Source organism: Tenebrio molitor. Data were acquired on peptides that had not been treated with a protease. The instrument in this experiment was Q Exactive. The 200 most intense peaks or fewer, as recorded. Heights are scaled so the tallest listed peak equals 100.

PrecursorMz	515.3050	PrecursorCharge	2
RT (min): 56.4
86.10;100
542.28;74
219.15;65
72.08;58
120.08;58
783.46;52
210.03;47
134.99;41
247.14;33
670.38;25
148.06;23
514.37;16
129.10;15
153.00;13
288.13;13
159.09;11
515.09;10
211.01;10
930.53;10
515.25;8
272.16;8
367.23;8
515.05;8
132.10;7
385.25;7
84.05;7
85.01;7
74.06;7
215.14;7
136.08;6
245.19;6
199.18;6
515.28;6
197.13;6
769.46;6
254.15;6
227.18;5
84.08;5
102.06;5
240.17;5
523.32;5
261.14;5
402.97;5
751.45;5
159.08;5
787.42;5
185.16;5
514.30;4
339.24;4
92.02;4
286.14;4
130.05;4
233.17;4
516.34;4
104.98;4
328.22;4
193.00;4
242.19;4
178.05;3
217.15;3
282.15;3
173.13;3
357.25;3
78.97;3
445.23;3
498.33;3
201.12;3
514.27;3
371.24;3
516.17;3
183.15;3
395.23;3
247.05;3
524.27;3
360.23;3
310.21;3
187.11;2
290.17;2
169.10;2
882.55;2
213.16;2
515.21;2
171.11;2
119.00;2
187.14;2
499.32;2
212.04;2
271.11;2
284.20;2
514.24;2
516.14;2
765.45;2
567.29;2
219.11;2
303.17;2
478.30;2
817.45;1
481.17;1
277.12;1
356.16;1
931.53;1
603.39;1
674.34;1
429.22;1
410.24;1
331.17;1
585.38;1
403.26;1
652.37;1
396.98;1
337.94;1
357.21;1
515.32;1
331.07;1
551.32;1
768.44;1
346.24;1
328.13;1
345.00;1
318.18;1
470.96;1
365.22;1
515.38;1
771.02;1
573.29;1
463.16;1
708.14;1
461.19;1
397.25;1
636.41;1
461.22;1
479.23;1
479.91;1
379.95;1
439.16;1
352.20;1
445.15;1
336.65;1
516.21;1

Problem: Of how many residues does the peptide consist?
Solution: Residue count: 9.

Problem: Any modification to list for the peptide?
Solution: No.

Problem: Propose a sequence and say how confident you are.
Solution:
#1 VFIKPPSLE (very strong, 99%)

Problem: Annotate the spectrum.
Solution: [(72.08, "immonium V"), (84.05, "immonium E-H2O"), (84.08, "immonium K-NH3"), (86.10, "immonium L/I"), (102.06, "immonium E"), (120.08, "immonium F"), (130.05, "y1-H2O"), (148.06, "y1"), (173.13, "internal SL-CO"), (201.12, "internal SL"), (219.15, "a2"), (242.19, "internal IK"), (247.14, "b2"), (261.14, "y2"), (282.15, "internal PPS"), (339.24, "internal IKP"), (360.23, "b3"), (395.23, "internal PPSL"), (410.24, "internal KPPS"), (445.23, "y4"), (524.27, "y5-H2O"), (542.28, "y5"), (585.38, "b5"), (652.37, "y6-H2O"), (670.38, "y6"), (751.45, "b7-H2O"), (765.45, "y7-H2O"), (769.46, "b7"), (783.46, "y7"), (882.55, "b8"), (930.53, "y8"), (931.53, "y8+i")]

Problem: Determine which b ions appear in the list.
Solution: b2, b3, b5, b7 and b8.

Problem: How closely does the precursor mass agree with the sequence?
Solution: Calculated m/z: 515.3026; error: +4.7 ppm.